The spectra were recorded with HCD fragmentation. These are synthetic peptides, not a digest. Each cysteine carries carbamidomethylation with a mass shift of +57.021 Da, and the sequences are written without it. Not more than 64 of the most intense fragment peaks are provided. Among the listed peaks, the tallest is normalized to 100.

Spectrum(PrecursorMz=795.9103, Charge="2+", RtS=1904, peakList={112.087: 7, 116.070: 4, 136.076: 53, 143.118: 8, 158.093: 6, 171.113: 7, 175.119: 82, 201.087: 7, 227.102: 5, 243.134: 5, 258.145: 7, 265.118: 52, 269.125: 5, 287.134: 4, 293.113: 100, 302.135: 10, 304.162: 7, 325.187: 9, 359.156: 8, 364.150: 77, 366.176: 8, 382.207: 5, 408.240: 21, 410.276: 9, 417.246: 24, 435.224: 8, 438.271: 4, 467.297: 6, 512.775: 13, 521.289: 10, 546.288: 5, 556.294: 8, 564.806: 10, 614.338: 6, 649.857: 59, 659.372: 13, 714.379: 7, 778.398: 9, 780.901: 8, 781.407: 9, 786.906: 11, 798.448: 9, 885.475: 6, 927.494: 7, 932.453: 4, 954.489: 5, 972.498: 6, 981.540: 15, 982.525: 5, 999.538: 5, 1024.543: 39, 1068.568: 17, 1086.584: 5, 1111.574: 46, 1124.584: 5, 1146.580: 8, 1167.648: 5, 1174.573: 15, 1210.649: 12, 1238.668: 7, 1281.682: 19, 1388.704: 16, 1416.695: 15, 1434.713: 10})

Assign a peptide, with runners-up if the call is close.
YEAVSPERLELER (99%)

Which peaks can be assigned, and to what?
- b2+, 293.113
- y1+, 175.119
- b3+, 364.150
- y11++, 649.857
- imm Y, 136.076
- a2+, 265.118
- y9-NH3+, 1111.574
- y8-NH3+, 1024.543
- y3+, 417.246
- y6++, 408.240
- y11-NH3+, 1281.682
- a12+, 1388.704
- b10+, 1174.573
- b12+, 1416.695
- y8-NH3++, 512.775
- y5+, 659.372
- y10-NH3+, 1210.649
- prec-H2O++, 786.906
- y8++, 521.289
- y9++, 564.806
- y6-NH3+, 798.448
- internal AV-CO, 143.118
- a10+, 1146.580
- y9-NH3++, 556.294
- internal AVS, 258.145
- y2+, 304.162
- internal EA, 201.087
- internal AV, 171.113
- y7-NH3+, 927.494
- imm R-NH3, 112.087
- y12++, 714.379
- y1-NH3+, 158.093
- y10++, 614.338
- y4+, 546.288
- internal LE, 243.134
- internal PE, 227.102
- b8+, 932.453
- y2-NH3+, 287.134

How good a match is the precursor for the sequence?
The expected m/z is 795.9097, making the error +0.7 ppm.

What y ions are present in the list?
y1, y2, y3, y4, y5, y6, y8, y9, y10, y11 and y12.

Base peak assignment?
The ion b2+ gives the peak at m/z 293.113; it corresponds to the first 2 residues (YE), charge 1+.

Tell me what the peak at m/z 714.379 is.
m/z: 714.379 | Ion: y12++ | Description: the last 12 residues (EAVSPERLELER), charge 2+